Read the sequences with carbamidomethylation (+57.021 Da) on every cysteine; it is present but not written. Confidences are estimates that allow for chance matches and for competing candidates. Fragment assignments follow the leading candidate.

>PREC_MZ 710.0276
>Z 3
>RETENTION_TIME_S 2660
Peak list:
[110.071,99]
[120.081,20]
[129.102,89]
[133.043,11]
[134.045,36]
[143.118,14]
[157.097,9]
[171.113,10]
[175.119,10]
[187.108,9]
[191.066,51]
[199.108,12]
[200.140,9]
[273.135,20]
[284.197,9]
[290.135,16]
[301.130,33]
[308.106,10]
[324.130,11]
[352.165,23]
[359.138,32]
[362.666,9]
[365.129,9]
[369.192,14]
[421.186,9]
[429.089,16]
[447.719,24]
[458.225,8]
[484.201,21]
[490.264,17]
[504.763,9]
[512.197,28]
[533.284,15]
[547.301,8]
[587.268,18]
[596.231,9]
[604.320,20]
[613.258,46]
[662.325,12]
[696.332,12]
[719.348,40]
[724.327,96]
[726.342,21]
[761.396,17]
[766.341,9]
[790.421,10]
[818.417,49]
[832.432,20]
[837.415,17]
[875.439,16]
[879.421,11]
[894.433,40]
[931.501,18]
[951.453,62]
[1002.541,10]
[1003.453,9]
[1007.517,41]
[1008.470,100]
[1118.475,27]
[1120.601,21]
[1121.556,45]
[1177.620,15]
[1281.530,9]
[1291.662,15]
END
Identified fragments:
110.071 immonium H
129.102 internal VG-CO
134.045 y1
143.118 internal LG-CO
157.097 internal VG
171.113 internal LG
191.066 y2
200.140 b2
284.197 internal LGI
290.135 y3
324.130 internal HAD
362.666 b6++
447.719 b8++
458.225 b4
547.301 internal PQLHA
587.268 b5
613.258 y6
662.325 internal PQLHAD
696.332 a6
724.327 b6
726.342 y7
837.415 b7
894.433 b8
951.453 y9
1007.517 b9
1008.470 y10
1120.601 b10
1121.556 y11
1177.620 b11
1291.662 y13
Candidate sequences:
1. KAEEEHLGILGPQLHADVGD 99%
PTMs: none | Elemental formula: C92H146N26O32 | Share of listed intensity explained: 62% | Organism: Homo sapiens | Observed mass: 2127.061 Da | Residues the ladder does not order: K1-A2, P12-Q13, H15-D17

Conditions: This one is from Homo sapiens. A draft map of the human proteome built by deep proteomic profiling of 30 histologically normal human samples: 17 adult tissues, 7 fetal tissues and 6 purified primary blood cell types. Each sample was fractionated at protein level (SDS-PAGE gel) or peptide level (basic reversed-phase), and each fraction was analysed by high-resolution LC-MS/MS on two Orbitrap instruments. Experimental condition: clinical group: histologically normal; time: adult; material: monocytes; extract: SDS-PAGE gel protein fractionation; method: gel fractionation, LTQ Orbitrap Velos; fraction: 18. MS2 fragmentation method: HCD.